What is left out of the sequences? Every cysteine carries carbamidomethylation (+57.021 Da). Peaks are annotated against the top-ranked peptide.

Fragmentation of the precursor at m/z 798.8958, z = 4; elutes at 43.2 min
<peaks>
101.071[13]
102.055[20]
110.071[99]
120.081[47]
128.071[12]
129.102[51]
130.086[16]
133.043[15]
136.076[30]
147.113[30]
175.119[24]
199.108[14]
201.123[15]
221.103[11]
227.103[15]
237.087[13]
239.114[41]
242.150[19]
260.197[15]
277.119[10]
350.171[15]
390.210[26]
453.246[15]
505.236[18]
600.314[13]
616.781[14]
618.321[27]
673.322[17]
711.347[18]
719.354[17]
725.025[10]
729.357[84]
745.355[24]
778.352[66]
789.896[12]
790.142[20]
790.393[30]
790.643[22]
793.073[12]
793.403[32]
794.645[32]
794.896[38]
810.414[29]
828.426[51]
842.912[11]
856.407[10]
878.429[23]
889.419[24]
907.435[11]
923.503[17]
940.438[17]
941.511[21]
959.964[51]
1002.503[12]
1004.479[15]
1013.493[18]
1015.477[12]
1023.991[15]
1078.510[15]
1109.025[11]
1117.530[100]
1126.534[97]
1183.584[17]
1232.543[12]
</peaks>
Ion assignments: nothing assigned
Candidate: unknown
Neutral mass: 3191.554 Da

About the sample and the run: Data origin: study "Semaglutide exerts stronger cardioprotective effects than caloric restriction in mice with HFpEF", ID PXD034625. The sample analysed here came from Mus musculus. Aged female mice were fed a high-fat diet with angiotensin II infusion to model HFpEF, then treated with semaglutide, vehicle or pair feeding, and compared with chow controls. Left ventricle and plasma proteomes were measured. Conditions of this sample: material: blood plasma. Proteolysis was carried out with trypsin. Ion dissociation was performed by HCD.